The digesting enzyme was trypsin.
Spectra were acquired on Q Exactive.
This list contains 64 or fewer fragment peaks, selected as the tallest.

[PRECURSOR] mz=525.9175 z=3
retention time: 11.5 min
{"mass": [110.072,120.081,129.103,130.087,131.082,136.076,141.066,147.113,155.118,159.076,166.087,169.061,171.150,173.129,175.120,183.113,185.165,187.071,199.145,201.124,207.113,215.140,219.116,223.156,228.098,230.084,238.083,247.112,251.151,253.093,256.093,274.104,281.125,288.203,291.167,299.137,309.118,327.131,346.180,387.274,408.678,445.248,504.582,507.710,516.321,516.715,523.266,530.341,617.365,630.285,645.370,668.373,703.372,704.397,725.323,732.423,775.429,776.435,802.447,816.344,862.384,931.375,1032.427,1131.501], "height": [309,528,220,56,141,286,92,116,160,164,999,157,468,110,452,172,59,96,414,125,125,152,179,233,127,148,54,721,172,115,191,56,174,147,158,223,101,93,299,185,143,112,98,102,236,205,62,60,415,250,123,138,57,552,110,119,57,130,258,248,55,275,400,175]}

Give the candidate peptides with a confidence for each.
VM[Oxidation]VVVTDGESHDGSK (confidence 0.99)

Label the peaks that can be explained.
ion	m/z
Imm-H	110.072
y1-18	129.103
y1-17	130.087
y1	147.113
b2-64	183.113
a2	219.116
b2	247.112
internal TDG-18	256.093
internal TDG	274.104
y3	291.167
b3	346.180
y8^2+	408.678
b4	445.248
p-64^3+	504.582
y10-18^2+	507.710
y10^2+	516.715
y6	630.285
b6	645.370
y8	816.344
y9	931.375
y10	1032.427
y11	1131.501

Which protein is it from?
Integrin alpha-2 (Itga2, Q62469), residues 274 to 288.